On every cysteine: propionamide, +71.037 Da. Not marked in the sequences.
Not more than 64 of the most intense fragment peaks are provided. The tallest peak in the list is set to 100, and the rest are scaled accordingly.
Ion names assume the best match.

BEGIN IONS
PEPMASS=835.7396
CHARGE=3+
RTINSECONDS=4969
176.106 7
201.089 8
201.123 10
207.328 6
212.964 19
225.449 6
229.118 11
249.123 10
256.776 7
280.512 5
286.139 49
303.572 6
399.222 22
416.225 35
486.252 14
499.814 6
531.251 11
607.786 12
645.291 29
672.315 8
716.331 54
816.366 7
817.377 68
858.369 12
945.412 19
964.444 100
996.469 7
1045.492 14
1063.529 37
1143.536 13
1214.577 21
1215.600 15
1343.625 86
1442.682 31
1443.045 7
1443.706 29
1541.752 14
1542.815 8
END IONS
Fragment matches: [(416.225, "y4+"), (531.251, "y5+ +D"), (645.291, "y6+ +N"), (716.331, "y7+ +A"), (817.377, "y8+ +T"), (964.444, "y9+ +F"), (1063.529, "y10+ +V"), (229.118, "b2+ +(fo)-SL"), (286.139, "b3+ +G"), (399.222, "b4+ +I"), (486.252, "b5+ +S"), (996.469, "b9+"), (1143.536, "b10+ +F"), (1214.577, "b11+ +A"), (607.786, "b11++"), (1343.625, "b12+ +E"), (672.315, "b12++"), (1442.682, "b13+ +V"), (1541.752, "b14+ +V"), (1045.492, "b19++"), (201.123, "a2+"), (249.123, "int(FT)")]
Best match: (fo)-SLGISPFHEFAEVVFTANDSGPR
Estimated confidence: 65%
Also possible: S(fo)LGISPFHEFAEVVFTANDSGPR (prob. 15%); something else (prob. 20%)
Measured neutral mass: 2504.197 Da

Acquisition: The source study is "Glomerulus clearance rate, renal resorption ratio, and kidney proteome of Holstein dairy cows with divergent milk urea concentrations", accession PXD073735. Species of origin: Bos taurus. Sample conditions: strain: German Holstein; material: kidney cortex and medulla; medium: total mixed ration, 15% crude protein. Peptides were produced with trypsin as the protease. Mass spectrometer: Q Exactive HF.